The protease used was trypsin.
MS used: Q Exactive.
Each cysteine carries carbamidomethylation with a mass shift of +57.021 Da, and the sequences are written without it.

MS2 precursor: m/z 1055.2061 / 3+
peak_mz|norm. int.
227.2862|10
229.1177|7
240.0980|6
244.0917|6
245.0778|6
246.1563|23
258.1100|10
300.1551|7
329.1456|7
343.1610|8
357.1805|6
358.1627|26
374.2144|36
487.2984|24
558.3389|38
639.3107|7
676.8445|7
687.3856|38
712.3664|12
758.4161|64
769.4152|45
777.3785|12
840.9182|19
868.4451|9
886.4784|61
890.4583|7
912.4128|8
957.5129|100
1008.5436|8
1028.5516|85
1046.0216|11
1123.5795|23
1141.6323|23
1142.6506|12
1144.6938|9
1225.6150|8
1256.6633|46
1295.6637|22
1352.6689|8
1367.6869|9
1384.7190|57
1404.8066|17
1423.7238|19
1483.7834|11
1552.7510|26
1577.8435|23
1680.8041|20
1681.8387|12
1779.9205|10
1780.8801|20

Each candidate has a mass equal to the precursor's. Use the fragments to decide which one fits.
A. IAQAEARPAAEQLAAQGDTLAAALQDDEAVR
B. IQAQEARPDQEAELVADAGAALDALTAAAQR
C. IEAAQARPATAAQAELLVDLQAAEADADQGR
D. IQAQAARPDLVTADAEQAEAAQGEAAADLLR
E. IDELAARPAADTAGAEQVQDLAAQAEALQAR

Selected: E, IDELAARPAADTAGAEQVQDLAAQAEALQAR. The counts of b and y ions that match are 0 for A, 1 for B, 0 for C, 0 for D and 28 for E.

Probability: 0.99
Ion assignments:
  229.1177 b2
  240.0980 EQ-H2O internal
  244.0917 QD internal
  245.0778 DE internal
  246.1563 y2
  258.1100 EQ internal
  300.1551 DLA internal
  329.1456 AEQ internal
  343.1610 VQD internal
  358.1627 b3
  374.2144 y3
  487.2984 y4
  558.3389 y5
  676.8445 b14++
  687.3856 y6
  712.3664 b15++
  758.4161 y7
  769.4152 b7
  840.9182 b17++
  886.4784 y8
  890.4583 b18++
  957.5129 y9
  1008.5436 b10
  1028.5516 y10
  1123.5795 b11
  1141.6323 y11
  1256.6633 y12
  1295.6637 b13
  1352.6689 b14
  1367.6869 y13-NH3
  1384.7190 y13
  1423.7238 b15
  1483.7834 y14
  1552.7510 b16
  1680.8041 b17
  1779.9205 b18